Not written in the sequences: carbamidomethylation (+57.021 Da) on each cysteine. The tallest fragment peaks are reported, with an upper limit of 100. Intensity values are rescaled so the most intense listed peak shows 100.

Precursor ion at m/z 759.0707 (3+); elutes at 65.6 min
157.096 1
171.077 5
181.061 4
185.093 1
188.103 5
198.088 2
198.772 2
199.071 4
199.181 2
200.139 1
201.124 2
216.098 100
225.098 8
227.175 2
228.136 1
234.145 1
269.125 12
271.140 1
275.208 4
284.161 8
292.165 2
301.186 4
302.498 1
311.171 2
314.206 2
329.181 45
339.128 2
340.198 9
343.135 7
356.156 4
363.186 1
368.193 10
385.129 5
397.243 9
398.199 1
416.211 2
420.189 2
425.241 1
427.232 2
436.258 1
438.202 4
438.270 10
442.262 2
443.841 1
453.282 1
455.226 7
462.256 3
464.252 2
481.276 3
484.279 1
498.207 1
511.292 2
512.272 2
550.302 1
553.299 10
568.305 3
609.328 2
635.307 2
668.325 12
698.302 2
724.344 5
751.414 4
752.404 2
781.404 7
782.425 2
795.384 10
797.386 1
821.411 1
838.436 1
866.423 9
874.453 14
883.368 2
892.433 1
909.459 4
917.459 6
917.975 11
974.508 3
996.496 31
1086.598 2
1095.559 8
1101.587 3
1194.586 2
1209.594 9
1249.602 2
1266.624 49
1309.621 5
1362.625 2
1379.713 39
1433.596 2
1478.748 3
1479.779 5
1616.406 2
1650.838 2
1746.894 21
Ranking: {"TNLLSPGNVLGNVSQIDDYKK": "99%"}
Monoisotopic mass: 2274.1856 Da | Protein's organism: Sordaria macrospora | Precursor neutral mass: 2274.190 Da | Residues the ladder does not order: T1-N2, P6-V9
Ion assignments: 275.208 is y2, 438.270 is y3, 553.299 is y4, 668.325 is y5, 781.404 is y6, 909.459 is y7, 996.496 is y8, 1095.559 is y9, 1209.594 is y10, 1266.624 is y11, 1379.713 is y12, 1746.894 is y16, 917.459 is y17(2+), 216.098 is b2, 329.181 is b3, 442.262 is b4, 892.433 is y7-NH3, 1249.602 is y11-NH3, 198.088 is b2-H2O, 199.071 is b2-NH3, 311.171 is b3-H2O, 425.241 is b4-NH3, 511.292 is b5-H2O, 512.272 is b5-NH3, 609.328 is b6-NH3, 188.103 is a2, 301.186 is a3, 157.096 is SP-CO internal, 185.093 is SP internal, 199.181 is LL-CO internal, 201.124 is LS internal, 227.175 is LL internal, 269.125 is PGN internal, 271.140 is GNV internal, 292.165 is YK internal, 314.206 is LLS internal, 356.156 is SPGN internal, 368.193 is PGNV internal, 481.276 is PGNVL internal

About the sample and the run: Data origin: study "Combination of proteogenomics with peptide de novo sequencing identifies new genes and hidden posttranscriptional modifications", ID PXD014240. This sample is of Sordaria macrospora origin. Recorded for this sample: strain: R19027 (wild type); genotype: wild type; genome: PRJNA391581; material: mycelium; time: 7 days; medium: BMM liquid medium; method: trypsin digestion, pH 8. Protein digestion was performed with trypsin.